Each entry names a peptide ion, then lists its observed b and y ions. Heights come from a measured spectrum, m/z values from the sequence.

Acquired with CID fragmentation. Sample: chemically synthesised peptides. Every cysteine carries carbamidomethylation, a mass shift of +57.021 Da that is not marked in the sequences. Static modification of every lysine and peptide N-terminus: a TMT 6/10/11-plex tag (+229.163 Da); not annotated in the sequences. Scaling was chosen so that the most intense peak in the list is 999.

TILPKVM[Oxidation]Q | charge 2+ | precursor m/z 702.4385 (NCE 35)
294.112: 10 = y2
331.218: 240 = b1
393.180: 40 = y3
424.249: 20 = y5++
444.302: 480 = b2
480.791: 170 = y6++
506.352: 310 = b5++
537.333: 30 = y7++
555.886: 320 = b6++
557.386: 999 = b3
629.404: 430 = b7++
654.439: 200 = b4
750.438: 30 = y4
847.491: 869 = y5
960.575: 260 = y6
1011.697: 30 = b5
1073.659: 220 = y7
1110.765: 90 = b6

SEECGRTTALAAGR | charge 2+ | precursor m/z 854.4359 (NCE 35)
303.178: 31 = y3
317.202: 94 = b1
374.215: 94 = y4
446.245: 281 = b2
458.770: 31 = y9++
487.299: 125 = y5
558.336: 312 = y6
567.296: 531 = y11++
575.287: 562 = b3
611.290: 125 = b9++
631.817: 999 = y12++
659.383: 343 = y7
667.832: 187 = b10++
696.338: 187 = y13++
703.351: 406 = b11++
735.318: 156 = b4
738.869: 500 = b12++
760.431: 375 = y8
767.380: 624 = b13++
792.340: 281 = b5
916.532: 62 = y9
948.441: 219 = b6
973.554: 62 = y10
1049.488: 62 = b7
1133.584: 375 = y11
1150.536: 62 = b8
1221.573: 94 = b9
1262.627: 94 = y12
1334.657: 62 = b10
1405.694: 94 = b11
1476.731: 94 = b12
1533.753: 468 = b13

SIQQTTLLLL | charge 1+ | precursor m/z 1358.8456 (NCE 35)
430.286: 10 = b2
558.345: 30 = b3
686.403: 60 = b4
787.451: 80 = b5
888.499: 180 = b6
1001.583: 470 = b7
1114.667: 999 = b8
1227.751: 929 = b9

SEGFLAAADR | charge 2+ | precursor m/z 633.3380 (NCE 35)
290.146: 20 = y2
317.202: 120 = b1
361.183: 30 = y3
432.220: 50 = y4
446.245: 290 = b2
475.241: 10 = y9++
503.257: 200 = y5
616.341: 240 = y6
650.335: 280 = b4
763.410: 470 = y7
820.431: 509 = y8
834.456: 470 = b6
905.493: 360 = b7
949.474: 160 = y9
976.530: 200 = b8
1091.557: 999 = b9

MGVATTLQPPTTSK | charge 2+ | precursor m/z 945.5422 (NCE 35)
361.211: 20 = b1
376.276: 30 = y1
418.232: 40 = b2
463.308: 30 = y2
517.301: 90 = b3
564.355: 30 = y3
588.338: 80 = b4
665.403: 30 = y4
689.385: 70 = b5
762.456: 100 = y5
790.433: 110 = b6
859.509: 999 = y6
903.517: 150 = b7
987.567: 60 = y7
1031.576: 689 = b8
1100.651: 60 = y8
1201.699: 60 = y9
1302.747: 60 = y10
1373.784: 50 = y11
1529.874: 20 = y13

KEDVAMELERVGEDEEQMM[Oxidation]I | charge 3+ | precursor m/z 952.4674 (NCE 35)
279.137: 20 = y2
410.178: 40 = y3
416.252: 100 = b3++
465.787: 20 = b4++
501.305: 40 = b5++
538.236: 10 = y4
566.825: 40 = b6++
587.428: 60 = b1
631.347: 80 = b7++
667.279: 40 = y5
676.795: 20 = y11++
687.889: 100 = b8++
716.471: 20 = b2
741.316: 20 = y12++
752.410: 100 = b9++
796.322: 50 = y6
830.461: 500 = b10++
831.498: 190 = b3
862.379: 80 = y14++
879.995: 210 = b11++
908.506: 999 = b12++
911.349: 20 = y7
927.900: 40 = y15++
930.566: 110 = b4
973.027: 90 = b13++
1001.603: 20 = b5
1030.540: 290 = b14++
1040.391: 10 = y8
1095.062: 170 = b15++
1097.413: 40 = y9
1159.583: 210 = b16++
1196.481: 30 = y10
1223.612: 450 = b17++
1261.686: 30 = b7
1289.132: 430 = b18++
1352.582: 30 = y11
1374.770: 10 = b8
1503.813: 10 = b9

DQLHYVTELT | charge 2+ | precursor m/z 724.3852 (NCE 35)
345.197: 20 = b1
362.192: 80 = y3
443.735: 180 = b5++
463.240: 10 = y4
473.256: 20 = b2
493.269: 250 = b6++
543.793: 80 = b7++
586.340: 110 = b3
608.314: 999 = b8++
664.856: 689 = b9++
862.430: 10 = y7
886.462: 80 = b5
985.530: 160 = b6
1086.578: 20 = b7

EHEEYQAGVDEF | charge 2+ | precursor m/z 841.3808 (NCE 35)
359.213: 40 = b1
410.156: 20 = y3
496.272: 50 = b2
509.224: 20 = y4
523.243: 210 = b6++
558.762: 220 = b7++
566.246: 30 = y5
587.272: 490 = b8++
625.314: 70 = b3
636.807: 210 = b9++
637.283: 200 = y6
662.278: 20 = y11++
694.320: 669 = b10++
754.357: 150 = b4
758.841: 999 = b11++
765.341: 60 = y7
917.420: 140 = b5
928.405: 40 = y8
1045.479: 310 = b6
1116.516: 250 = b7
1173.537: 70 = b8
1272.606: 110 = b9
1323.549: 10 = y11
1387.633: 20 = b10

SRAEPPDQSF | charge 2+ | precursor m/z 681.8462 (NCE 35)
381.177: 10 = y3
385.722: 20 = b5++
434.248: 30 = b6++
473.303: 30 = b2
491.761: 999 = b7++
544.340: 60 = b3
555.791: 140 = b8++
593.257: 30 = y5
599.307: 130 = b9++
690.309: 330 = y6
770.436: 10 = b5
982.516: 80 = b7
1110.574: 20 = b8

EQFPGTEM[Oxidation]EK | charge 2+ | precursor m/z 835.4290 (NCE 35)
359.213: 200 = b1
376.276: 400 = y1
487.271: 599 = b2
634.340: 999 = b3
1018.504: 200 = b7
1036.518: 799 = y7

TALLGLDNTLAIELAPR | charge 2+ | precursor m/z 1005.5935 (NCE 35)
331.218: 130 = b1
343.209: 50 = y3
402.255: 360 = b2
456.293: 200 = y4
515.339: 629 = b3
585.336: 160 = y5
628.423: 519 = b4
685.445: 390 = b5
698.420: 110 = y6
769.457: 170 = y7
798.529: 250 = b6
882.541: 130 = y8
913.556: 689 = b7
983.588: 300 = y9
1027.599: 70 = b8
1097.631: 889 = y10
1128.646: 90 = b9
1212.658: 450 = y11
1241.730: 130 = b10
1312.767: 200 = b11
1325.742: 200 = y12
1382.764: 999 = y13
1425.851: 120 = b12
1495.848: 410 = y14
1554.894: 140 = b13
1608.932: 190 = y15
1667.978: 60 = b14
1679.969: 140 = y16
1739.015: 80 = b15
1836.068: 20 = b16

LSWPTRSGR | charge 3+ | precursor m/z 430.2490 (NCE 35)
160.090: 89 = y3++
175.119: 209 = y1
232.140: 60 = y2
238.140: 30 = y4++
288.664: 30 = y5++
319.172: 522 = y3
337.191: 313 = y6++
343.254: 745 = b1
430.230: 30 = y7++
473.746: 343 = y8++
475.274: 30 = y4
485.787: 149 = b6++
529.303: 75 = b7++
557.814: 716 = b8++
576.321: 45 = y5
616.366: 999 = b3
673.374: 164 = y6
713.418: 30 = b4
814.466: 45 = b5

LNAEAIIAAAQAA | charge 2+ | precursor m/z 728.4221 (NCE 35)
502.262: 250 = y6
615.346: 500 = y7
657.377: 250 = b4
841.498: 749 = b6
954.582: 999 = b7
1025.619: 749 = b8
1096.656: 749 = b9
1167.693: 749 = b10

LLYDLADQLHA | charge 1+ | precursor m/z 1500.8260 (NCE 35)
456.338: 20 = b2
619.402: 50 = b3
654.321: 10 = y6
734.429: 430 = b4
767.405: 100 = y7
847.513: 180 = b5
882.432: 50 = y8
918.550: 210 = b6
1033.577: 939 = b7
1045.495: 50 = y9
1158.579: 80 = y10
1161.635: 759 = b8
1274.719: 999 = b9
1411.778: 599 = b10